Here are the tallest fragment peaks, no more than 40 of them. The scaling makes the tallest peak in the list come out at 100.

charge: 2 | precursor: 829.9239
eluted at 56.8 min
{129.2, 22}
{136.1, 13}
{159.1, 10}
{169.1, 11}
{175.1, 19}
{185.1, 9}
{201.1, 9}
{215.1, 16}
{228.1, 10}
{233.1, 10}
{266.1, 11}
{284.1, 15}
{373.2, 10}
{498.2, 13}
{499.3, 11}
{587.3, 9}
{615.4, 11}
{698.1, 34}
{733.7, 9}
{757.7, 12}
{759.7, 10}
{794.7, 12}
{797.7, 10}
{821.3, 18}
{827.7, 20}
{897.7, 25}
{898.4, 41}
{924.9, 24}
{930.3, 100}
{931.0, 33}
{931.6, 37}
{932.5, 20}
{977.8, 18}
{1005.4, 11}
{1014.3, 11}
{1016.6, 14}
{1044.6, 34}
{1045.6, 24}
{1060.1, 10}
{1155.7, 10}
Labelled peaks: y(1)-18 at 129.2; a(2) at 215.1; y(2)-18 at 266.1; y(2) at 284.1; y(4) or b(5)-18 at 498.2; a(6) at 587.3; b(6) at 615.4; y(8) at 931.6; y(8) 13C at 932.5; y(9) at 1044.6; y(9) 13C at 1045.6
Best match: ELTDGVIATFNVDHK
Conf.: probable
Modified residues: none
Molecular formula: C73H115N19O25
Precursor error: +1.3 ppm
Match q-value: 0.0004
Protein: Neuron navigator 2 (Nav2, V9GXT3)
Protein positions: 2064-2078
Protein's organism: Mus musculus
Observed mass: 1657.833 Da

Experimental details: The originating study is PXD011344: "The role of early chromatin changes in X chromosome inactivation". Sample source (organism): Mus musculus. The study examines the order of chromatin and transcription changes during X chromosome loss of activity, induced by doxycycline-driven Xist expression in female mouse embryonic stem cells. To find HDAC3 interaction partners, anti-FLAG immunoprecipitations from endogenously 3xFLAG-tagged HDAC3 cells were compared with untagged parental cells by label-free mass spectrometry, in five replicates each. Conditions of this sample: strain: TX1072 female embryonic stem cell line or derived clone; material: embryonic stem cell nuclear extract; extract: anti-FLAG immunoprecipitation, on-bead digest. Proteolytic enzyme: trypsin. The spectra come from Orbitrap Fusion, and fragmentation was by HCD. MS2 resolution: low (0.5 m/z tolerance).